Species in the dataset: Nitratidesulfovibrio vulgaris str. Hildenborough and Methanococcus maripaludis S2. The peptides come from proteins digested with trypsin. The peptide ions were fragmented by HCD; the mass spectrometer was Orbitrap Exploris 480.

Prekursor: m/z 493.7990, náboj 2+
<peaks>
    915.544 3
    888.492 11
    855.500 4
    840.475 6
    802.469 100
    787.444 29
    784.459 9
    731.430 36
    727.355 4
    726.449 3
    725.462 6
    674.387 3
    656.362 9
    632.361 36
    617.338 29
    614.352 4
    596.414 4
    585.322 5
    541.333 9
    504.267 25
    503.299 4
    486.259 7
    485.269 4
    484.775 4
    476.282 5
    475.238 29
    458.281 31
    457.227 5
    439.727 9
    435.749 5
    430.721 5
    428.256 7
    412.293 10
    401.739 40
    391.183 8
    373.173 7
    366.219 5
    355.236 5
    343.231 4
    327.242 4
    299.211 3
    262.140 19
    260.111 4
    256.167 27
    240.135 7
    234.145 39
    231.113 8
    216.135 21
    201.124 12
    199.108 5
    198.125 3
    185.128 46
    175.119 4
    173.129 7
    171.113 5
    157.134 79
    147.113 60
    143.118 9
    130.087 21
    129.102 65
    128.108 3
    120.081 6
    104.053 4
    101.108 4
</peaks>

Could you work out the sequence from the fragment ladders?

The precursor sits at m/z 493.7990 with charge 2+, so the neutral mass is 985.583 Da.

y-ion ladder, read starting at the C-terminus, from H2O plus a proton (19.018):
y1 147.113: +128.095 = K
y2 262.140: +115.027 = D
y3 391.183: +129.043 = E
y4 504.267: +113.084 = L/I
y5 632.361: +128.094 = K
y6 731.430: +99.069 = V
y7 802.469: +71.039 = A
y8 915.544: +113.075 = L/I
From the end of the y ladder to the whole peptide (MH+): 71.05 = A

b series (read from the N-terminus; start 1.007, a proton):
b2 185.128: +184.121 = maybe A + L/I; order not shown
b3 256.167: +71.039 = A
b4 355.236: +99.069 = V
b6 596.414: +241.178 = maybe K + L/I; order not shown
b7 725.462: +129.048 = E
The gap from the last b ion to the whole peptide (MH+, less water) is 243.12, which corresponds to maybe D + K, or G + W, or R + S; order not shown

matched_peptide = ALAVKIEDK; calculated_mass = 985.581 Da. The masses do not tell L from I, so that choice is not read from the ladders.

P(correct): 0.99
Ions assigned:
  101.108 Imm-K
  129.102 y1-H2O
  130.087 y1-NH3
  143.118 int. AV-CO
  147.113 y1
  157.134 a2
  171.113 int. AV
  185.128 b2
  256.167 b3
  262.140 y2
  327.242 a4
  355.236 b4
  366.219 y6^2
  373.173 y3-H2O
  391.183 y3
  401.739 y7^2
  412.293 int. LAVK
  458.281 y8^2
  486.259 y4-H2O
  504.267 y4
  596.414 b6
  614.352 y5-H2O
  632.361 y5
  725.462 b7
  731.430 y6
  784.459 y7-H2O
  802.469 y7
  915.544 y8
Probably co-isolated: VTGINTVAGR/2 at m/z 494.28, with y1 175.119, b2 201.124, b5 485.269, y6 617.338, y8 787.444, y9 888.492